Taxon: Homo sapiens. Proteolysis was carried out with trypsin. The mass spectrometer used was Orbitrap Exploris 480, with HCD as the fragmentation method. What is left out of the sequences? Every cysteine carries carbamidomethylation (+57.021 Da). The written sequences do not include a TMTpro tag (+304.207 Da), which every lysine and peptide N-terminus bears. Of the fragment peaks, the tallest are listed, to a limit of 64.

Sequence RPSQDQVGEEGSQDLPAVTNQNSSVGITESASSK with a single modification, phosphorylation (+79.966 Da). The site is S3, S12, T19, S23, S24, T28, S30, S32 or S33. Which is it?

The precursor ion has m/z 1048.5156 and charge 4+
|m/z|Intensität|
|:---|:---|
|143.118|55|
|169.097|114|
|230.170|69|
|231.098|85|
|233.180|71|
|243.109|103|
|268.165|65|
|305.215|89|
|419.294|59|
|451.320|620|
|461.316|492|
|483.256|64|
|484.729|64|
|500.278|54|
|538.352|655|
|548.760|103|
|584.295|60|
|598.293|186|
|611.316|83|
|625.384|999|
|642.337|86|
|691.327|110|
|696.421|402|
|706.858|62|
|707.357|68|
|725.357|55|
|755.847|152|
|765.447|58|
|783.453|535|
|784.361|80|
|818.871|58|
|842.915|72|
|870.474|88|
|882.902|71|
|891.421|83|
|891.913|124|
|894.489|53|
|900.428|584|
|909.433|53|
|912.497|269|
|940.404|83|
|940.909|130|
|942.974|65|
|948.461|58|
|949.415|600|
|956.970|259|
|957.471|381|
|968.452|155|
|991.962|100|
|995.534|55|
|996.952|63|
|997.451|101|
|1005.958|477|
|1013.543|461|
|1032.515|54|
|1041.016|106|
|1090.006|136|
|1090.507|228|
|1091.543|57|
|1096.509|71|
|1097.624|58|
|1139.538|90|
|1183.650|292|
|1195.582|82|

Localized to S3: RPS(ph)QDQVGEEGSQDLPAVTNQNSSVGITESASSK. Take b7(2+) at 598.293, b10(2+) at 755.847 and b5 at 968.452: this evidence fits S3 and not S12. S3, not T19, is consistent with b7(2+) at 598.293, b14(2+) at 949.415 and b15(2+) at 1005.958. Checked against b7(2+) at 598.293, b14(2+) at 949.415 and b15(2+) at 1005.958: S3 fits, no fit for S23.

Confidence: 99%
Fragment matches:
451.320	y1 +K
538.352	y2 +S
625.384	y3 +S
696.421	y4 +A
783.453	y5 +S
912.497	y6 +E
1013.543	y7 +T
1183.650	y9 +GI
461.316	b1 +R
968.452	b5
484.729	b5(2+)
1096.509	b6 +Q
548.760	b6(2+)
1195.582	b7 +V
598.293	b7(2+)
691.327	b9(2+) +GE
755.847	b10(2+) +E
784.361	b11(2+) +G
949.415	b14(2+) +SQD
1005.958	b15(2+) +L
1090.006	b17(2+) +PA
1139.538	b18(2+) +V
765.447	y5-H2O
894.489	y6-H2O
995.534	y7-H2O
707.357	b3-H2O
870.474	b5-H3PO4
642.337	b9-H3PO4(2+)
706.858	b10-H3PO4(2+)
818.871	b12-H2O(2+)
842.915	b13-H3PO4(2+)
882.902	b13-H2O(2+)
900.428	b14-H3PO4(2+)
940.404	b14-H2O(2+)
940.909	b14-NH3(2+)
956.970	b15-H3PO4(2+)
996.952	b15-H2O(2+)
997.451	b15-NH3(2+)
1041.016	b17-H3PO4(2+)
169.097	internal PA
231.098	internal TE
243.109	internal NQ
268.165	internal PAV
483.256	internal PAVTN
611.316	internal PAVTNQ
305.215	whole tag
957.471	b15-H3PO4(2+)+i
1090.507	b17(2+)+i